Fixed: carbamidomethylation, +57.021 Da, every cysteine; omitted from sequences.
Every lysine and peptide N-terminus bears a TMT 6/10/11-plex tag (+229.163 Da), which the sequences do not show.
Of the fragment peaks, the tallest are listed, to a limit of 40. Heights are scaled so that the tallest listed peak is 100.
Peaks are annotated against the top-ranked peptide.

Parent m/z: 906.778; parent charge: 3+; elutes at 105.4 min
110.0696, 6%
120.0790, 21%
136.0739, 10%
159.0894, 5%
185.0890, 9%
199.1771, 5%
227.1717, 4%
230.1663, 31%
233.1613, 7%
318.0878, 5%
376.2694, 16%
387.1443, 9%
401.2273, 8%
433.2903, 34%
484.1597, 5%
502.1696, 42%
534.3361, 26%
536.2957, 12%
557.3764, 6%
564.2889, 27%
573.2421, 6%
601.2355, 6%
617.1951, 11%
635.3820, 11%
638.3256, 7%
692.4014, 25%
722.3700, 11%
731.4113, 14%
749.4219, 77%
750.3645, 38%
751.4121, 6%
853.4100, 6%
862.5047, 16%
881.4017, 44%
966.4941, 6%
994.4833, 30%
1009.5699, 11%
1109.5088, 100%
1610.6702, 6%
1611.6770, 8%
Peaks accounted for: 120.08: F immonium, 136.07: Y immonium, 159.09: W immonium, 185.09: PS internal, 230.17: intact tag, 318.09: SDD internal, 376.27: y1, 387.14: DPSS internal, 401.23: b2, 433.29: y2, 502.17: PSSDD internal, 534.34: y3, 536.30: a3, 564.29: b3, 601.24: PSSDDV internal, 635.38: y4, 692.40: y5, 722.37: a4, 731.41: y6-18, 749.42: y6, 750.36: b4, 853.41: a5, 862.50: y7, 881.40: b5, 966.49: a6, 994.48: b6, 1009.57: y8, 1109.51: b7, 1610.67: b12, 1611.68: b12 M+1
Best hit: GNYWMLDPSSDDVFIGGTTGK (99%)
PTMs: only the fixed ones
Elemental formula: C116[13C]8H186N26[15N]2O38S
Monoisotopic mass: 2717.3413 Da
Cleavages seen: 15 of 20
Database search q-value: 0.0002
Neutral mass: 2717.312 Da
Residues the ladder does not order: G1-N2, P8-D12

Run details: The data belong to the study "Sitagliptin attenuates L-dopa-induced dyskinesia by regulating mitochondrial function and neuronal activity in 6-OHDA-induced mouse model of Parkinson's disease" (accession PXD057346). Derived from Mus musculus. The proteins underwent trypsin digestion. MS instrument: Orbitrap Exploris 240 | fragmentation: HCD.